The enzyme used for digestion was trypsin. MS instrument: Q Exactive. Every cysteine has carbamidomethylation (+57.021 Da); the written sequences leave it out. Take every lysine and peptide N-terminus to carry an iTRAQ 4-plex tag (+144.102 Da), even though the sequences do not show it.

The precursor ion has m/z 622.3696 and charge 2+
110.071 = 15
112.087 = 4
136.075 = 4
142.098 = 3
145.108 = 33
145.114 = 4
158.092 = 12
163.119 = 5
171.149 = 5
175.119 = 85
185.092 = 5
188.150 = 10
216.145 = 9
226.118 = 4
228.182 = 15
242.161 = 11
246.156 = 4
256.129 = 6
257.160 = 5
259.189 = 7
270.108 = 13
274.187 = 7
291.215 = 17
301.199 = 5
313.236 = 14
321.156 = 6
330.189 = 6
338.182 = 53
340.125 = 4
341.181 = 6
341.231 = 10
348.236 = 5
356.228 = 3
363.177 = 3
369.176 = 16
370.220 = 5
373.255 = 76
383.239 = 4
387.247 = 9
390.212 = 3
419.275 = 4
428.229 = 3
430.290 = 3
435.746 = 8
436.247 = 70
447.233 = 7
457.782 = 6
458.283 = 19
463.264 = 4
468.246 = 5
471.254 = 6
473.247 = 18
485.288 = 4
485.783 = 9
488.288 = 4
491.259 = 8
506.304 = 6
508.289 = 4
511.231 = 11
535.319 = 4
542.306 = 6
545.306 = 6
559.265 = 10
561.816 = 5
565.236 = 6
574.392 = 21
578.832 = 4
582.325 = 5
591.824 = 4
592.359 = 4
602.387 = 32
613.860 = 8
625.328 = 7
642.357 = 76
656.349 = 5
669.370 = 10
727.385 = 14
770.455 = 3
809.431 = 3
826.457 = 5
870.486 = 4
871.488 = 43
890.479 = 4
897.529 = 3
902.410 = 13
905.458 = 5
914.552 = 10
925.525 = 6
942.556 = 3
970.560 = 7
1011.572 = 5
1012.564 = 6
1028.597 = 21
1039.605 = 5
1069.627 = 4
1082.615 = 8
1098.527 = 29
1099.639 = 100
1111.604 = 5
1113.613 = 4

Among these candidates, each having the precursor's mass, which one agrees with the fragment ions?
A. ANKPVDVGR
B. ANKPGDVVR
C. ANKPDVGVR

Choice B, ANKPGDVVR.

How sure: 0.99
Fragment matches:
mz,ion
112.09,Imm-R-NH3
145.11,tag ion
158.09,y1-NH3
175.12,y1
188.15,a1
216.15,b1
257.16,y2-NH3
270.11,int PGD
274.19,y2
330.19,b2
356.23,y3-NH3
369.18,int PGDV
370.22,b5-NH3^2+
373.26,y3
387.25,int NK
436.25,b6^2+
457.78,y7^2+
468.25,int PGDVV
471.25,y4-NH3
485.78,b7^2+
488.29,y4
535.32,b8^2+
542.31,int KPGD
545.31,y5
574.39,a3
602.39,b3
613.86,prec-NH3^2+
625.33,y6-NH3
642.36,y6
871.49,b6
897.53,y7-NH3
914.55,y7
942.56,a7
970.56,b7
1011.57,y8-NH3
1028.60,y8
1069.63,b8